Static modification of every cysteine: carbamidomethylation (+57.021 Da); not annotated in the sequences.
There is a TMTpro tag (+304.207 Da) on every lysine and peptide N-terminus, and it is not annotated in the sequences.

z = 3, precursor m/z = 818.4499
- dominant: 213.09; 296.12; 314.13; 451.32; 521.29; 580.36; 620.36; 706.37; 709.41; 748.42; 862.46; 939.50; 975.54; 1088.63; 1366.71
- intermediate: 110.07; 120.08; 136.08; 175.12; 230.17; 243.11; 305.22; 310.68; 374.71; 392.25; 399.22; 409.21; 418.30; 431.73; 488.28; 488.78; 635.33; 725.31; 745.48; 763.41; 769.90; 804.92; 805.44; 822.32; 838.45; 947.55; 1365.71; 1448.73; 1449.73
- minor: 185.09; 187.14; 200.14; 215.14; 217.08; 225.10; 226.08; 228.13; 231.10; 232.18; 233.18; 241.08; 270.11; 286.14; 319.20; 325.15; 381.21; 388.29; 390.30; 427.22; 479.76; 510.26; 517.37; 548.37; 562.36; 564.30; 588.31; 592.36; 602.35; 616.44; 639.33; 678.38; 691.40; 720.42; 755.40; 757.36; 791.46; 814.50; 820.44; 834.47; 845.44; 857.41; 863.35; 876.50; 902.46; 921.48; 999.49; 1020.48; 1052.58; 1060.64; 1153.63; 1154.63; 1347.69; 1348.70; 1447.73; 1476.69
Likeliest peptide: SEVQNLLPDTITEEEK
Chance of being right: 99%
Mods: only the fixed ones
Monoisotopic mass: 2452.3194 Da
Precursor mass error: +3.5 ppm
Share of listed intensity explained: 63%
Bond coverage: 14 of 15
Protein: Serine/threonine-protein kinase SMG1 (SMG1, Q96Q15)
Position in protein: 1651-1666
Taxon: Homo sapiens
Observed mass: 2452.328 Da
Fragment ions: 451.32 -> y1; 580.36 -> y2; 709.41 -> y3; 838.45 -> y4; 939.50 -> y5; 1052.58 -> y6; 1153.63 -> y7; 1365.71 -> y9; 392.25 -> b1; 521.29 -> b2; 620.36 -> b3; 748.42 -> b4; 862.46 -> b5; 975.54 -> b6; 1088.63 -> b7; 562.36 -> y2-H2O; 691.40 -> y3-H2O; 820.44 -> y4-H2O; 921.48 -> y5-H2O; 1347.69 -> y9-H2O; 602.35 -> b3-H2O; 845.44 -> b5-NH3; 592.36 -> a3; 720.42 -> a4; 834.47 -> a5; 947.55 -> a6; 1060.64 -> a7; 185.09 -> internal-PD-CO; 187.14 -> internal-TI-CO; 200.14 -> internal-VQ-CO; 213.09 -> internal-PD; 215.14 -> internal-TI; 217.08 -> internal-DT; 228.13 -> internal-VQ; 231.10 -> internal-TE; 243.11 -> internal-QN; 296.12 -> internal-PDT-H2O; 314.13 -> internal-PDT; 427.22 -> internal-LPDT; 305.22 -> intact tag; 1154.63 -> y7 M+1; 1348.70 -> y9-H2O M+1; 1366.71 -> y9 M+1

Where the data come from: This sample is of Homo sapiens origin. Recorded for this sample: material: cells. The protein sample was treated with trypsin for digestion. Spectra were acquired by HCD fragmentation.